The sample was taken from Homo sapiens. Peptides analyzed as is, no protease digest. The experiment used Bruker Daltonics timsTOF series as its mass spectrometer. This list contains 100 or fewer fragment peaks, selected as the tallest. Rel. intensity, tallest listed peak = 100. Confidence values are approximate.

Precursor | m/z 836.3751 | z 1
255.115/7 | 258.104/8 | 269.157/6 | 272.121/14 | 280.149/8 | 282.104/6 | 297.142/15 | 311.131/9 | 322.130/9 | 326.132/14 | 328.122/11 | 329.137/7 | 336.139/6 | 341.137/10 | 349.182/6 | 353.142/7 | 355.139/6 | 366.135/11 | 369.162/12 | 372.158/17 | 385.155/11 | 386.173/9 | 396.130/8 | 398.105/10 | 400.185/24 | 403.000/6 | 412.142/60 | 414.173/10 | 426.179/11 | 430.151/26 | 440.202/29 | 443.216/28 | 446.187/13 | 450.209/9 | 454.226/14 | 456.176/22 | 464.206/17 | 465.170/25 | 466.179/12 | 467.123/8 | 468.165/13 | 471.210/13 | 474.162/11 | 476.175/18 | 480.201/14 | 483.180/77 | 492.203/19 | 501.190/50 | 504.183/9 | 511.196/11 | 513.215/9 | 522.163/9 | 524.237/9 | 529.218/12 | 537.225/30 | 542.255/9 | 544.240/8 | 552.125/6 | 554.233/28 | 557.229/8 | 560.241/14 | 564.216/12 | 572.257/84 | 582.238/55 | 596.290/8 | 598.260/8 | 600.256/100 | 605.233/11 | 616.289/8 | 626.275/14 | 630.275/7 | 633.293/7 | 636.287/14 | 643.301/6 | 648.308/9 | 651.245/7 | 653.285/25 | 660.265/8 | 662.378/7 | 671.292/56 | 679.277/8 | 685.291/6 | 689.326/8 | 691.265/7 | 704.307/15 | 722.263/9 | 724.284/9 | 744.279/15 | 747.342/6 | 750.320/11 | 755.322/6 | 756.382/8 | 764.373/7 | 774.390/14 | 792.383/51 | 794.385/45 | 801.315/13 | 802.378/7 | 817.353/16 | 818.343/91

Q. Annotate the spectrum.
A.
258.10: b3
272.12: internal GDV
311.13: b4-H2O
329.14: b4
386.17: b5
483.18: b6-H2O
501.19: b6
572.26: a7
582.24: b7-H2O
600.26: b7
636.29: y7
643.30: a8
653.29: b8-H2O
671.29: b8
747.34: y8-H2O
818.34: precursor-H2O

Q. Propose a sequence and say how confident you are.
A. AEGAGDVAF [0.99]

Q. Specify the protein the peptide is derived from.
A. Melanotransferrin (MELTF, P08582), residues 218 to 226.

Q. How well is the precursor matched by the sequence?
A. Computed m/z 836.3785, giving -4.0 ppm error.

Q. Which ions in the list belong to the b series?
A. b3, b4, b5, b6, b7 and b8.